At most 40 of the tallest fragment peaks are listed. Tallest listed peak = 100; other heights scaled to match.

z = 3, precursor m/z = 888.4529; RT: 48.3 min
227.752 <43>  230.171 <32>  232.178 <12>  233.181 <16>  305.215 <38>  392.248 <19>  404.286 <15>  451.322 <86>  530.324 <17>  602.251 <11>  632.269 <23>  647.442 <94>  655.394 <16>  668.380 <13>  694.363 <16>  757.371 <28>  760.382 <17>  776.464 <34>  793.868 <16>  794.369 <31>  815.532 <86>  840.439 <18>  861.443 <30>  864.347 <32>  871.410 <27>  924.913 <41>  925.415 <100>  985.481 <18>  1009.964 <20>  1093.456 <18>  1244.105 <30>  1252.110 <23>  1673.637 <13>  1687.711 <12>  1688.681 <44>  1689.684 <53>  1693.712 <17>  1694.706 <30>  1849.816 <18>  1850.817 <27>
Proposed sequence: [TMTpro]-SYSDLDSNREDFDPAPVK[TMTpro] (90%)
Modifications: a TMTpro tag on the N-terminus and a TMTpro tag on K18 | Intensity explained: 37% | From protein: Peroxisome proliferator-activated receptor gamma coactivator-related protein 1 (PPRC1, Q5VV67) | Species: Homo sapiens | Order taken from the database: Y2-D4, L5-D6, S7-D11, F12-D13, P14-A15, P16-V17
Assignments:
| m/z | ion |
|---|---|
| 451.32 | y1 |
| 647.44 | y3 |
| 815.53 | y5 |
| 392.25 | b1 |
| 757.37 | b4 |
| 985.48 | b6 |
| 793.87 | b11++ |
| 924.91 | b13++ |
| 305.22 | tag ion |
| 794.37 | b11++ M+1 |

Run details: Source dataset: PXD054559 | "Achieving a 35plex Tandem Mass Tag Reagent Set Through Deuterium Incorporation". Sample origin: Homo sapiens. Sample conditions: material: cells. Digestion protease: trypsin. Which fragmentation method? HCD.